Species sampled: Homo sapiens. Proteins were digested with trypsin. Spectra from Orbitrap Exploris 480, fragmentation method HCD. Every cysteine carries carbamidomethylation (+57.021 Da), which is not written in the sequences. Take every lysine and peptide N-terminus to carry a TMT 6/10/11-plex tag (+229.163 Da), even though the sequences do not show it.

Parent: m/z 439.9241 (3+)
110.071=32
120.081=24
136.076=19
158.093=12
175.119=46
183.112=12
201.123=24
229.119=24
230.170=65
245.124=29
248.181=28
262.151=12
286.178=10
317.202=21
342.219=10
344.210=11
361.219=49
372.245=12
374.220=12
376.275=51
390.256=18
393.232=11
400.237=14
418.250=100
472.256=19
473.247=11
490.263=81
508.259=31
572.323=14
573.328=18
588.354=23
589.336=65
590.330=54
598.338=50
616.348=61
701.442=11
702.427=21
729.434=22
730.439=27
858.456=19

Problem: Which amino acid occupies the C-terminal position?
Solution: Arginine, R.

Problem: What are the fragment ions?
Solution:
- 158.09: y1-17
- 175.12: y1
- 201.12: int(VE-28)
- 229.12: int(VE)
- 230.17: tag ion
- 245.12: y2-17
- 262.15: y2
- 317.20: b1
- 361.22: y3
- 390.26: a2
- 393.23: y7-18(2+)
- 400.24: b2-18
- 418.25: b2
- 472.26: y4-18
- 490.26: y4
- 588.35: a4
- 589.34: y5
- 598.34: b4-18
- 616.35: b4
- 701.44: a5
- 729.43: b5

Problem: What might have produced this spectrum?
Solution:
1) STPTLVEVSR, 0.99

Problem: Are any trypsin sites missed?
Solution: Zero.

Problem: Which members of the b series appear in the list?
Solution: b1, b2, b4 and b5.

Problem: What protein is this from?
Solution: Albumin (ALB, P02768), residues 443 to 452 (other genes whose proteins hold it: 1).

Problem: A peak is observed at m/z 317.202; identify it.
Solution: At m/z 317.202: b1, corresponding to the first residue (S), charge 1+.